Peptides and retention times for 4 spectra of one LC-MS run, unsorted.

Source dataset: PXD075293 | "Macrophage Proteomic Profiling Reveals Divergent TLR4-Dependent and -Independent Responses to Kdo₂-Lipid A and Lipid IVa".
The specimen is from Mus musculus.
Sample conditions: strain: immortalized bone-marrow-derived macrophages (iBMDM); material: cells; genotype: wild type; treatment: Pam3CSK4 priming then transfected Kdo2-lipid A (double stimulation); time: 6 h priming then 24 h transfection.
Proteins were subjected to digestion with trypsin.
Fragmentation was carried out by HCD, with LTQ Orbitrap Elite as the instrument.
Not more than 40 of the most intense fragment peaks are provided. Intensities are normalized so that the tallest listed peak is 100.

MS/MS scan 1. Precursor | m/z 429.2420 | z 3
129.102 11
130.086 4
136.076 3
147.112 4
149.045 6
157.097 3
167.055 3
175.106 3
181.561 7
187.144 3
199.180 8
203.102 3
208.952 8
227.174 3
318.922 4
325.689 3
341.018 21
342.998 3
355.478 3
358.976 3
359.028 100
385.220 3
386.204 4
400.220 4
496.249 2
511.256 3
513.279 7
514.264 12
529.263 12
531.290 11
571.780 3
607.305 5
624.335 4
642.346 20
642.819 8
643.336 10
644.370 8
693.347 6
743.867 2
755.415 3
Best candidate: KAEAELLQQQK
Probability: 0.99
Ions assigned:
b6	642.346
b5	529.263
y4-17	514.264
y4	531.290
y1-18	129.102
y5	644.370
y4-18	513.279
y1-17	130.086
y1	147.112
y3-17	386.204
b6-18	624.335
b4	400.220
y3-18	385.220
b7	755.415
b5-18	511.256
Elution time: 40.1 minutes

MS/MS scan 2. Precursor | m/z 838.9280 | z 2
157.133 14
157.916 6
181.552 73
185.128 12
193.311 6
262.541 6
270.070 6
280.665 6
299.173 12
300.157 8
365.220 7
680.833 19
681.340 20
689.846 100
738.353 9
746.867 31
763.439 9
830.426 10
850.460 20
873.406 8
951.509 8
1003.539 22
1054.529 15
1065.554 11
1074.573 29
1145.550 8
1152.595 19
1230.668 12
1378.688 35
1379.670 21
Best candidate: ALNPESNTSGLDIFAK
Probability: 0.99
Ions assigned:
y13^2	689.846
y13	1378.688
y14^2	746.867
y13-17^2	681.340
y8	850.460
y13-18^2	680.833
y11	1152.595
a2	157.133
b3	299.173
b2	185.128
y10	1065.554
precursor-17^2	830.426
y7	763.439
y14-17^2	738.353
y9	951.509
y3	365.220
Elution time: 91.2 minutes

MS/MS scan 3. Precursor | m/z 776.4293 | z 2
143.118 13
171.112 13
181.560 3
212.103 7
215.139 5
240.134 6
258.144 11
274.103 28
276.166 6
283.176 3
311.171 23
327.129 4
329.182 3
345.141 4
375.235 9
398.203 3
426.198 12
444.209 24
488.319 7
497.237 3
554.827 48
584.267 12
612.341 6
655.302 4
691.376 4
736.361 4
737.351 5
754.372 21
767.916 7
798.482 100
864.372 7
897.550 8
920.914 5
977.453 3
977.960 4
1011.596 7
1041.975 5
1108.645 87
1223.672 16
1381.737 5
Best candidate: AVSADPNVPNVIVTR
Probability: 0.99
Ions assigned:
y7	798.482
y10	1108.645
y10^2	554.827
internal SAD	274.103
b5	444.209
b4-18	311.171
b8	754.372
y11	1223.672
b2	171.112
a2	143.118
b5-18	426.198
b3	258.144
y3	375.235
y8	897.550
y4	488.319
precursor-17^2	767.916
y9	1011.596
internal PN	212.103
y2	276.166
y11^2	612.341
b3-18	240.134
y13	1381.737
b8-17	737.351
y13^2	691.376
internal DPN	327.129
b8-18	736.361
b7	655.302
b4	329.182
Elution time: 75.9 minutes

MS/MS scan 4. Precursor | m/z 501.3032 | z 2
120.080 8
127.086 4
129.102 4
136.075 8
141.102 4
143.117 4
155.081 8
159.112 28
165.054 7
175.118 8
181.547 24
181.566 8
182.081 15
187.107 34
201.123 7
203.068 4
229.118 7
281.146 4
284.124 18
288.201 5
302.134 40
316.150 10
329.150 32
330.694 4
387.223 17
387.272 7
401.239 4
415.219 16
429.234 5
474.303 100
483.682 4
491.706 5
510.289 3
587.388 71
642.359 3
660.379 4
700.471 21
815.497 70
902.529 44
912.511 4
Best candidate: VSDLISVLR
Probability: 0.99
Ions assigned:
y4	474.303
y5	587.388
y7	815.497
y8	902.529
b3	302.134
b2	187.107
a2	159.112
y6	700.471
b3-18	284.124
a4	387.223
b4	415.219
internal SDL	316.150
y1	175.118
y3	387.272
internal IS	201.123
internal DL	229.118
internal SDLI	429.234
y2	288.201
b5-18	510.289
Elution time: 87.7 minutes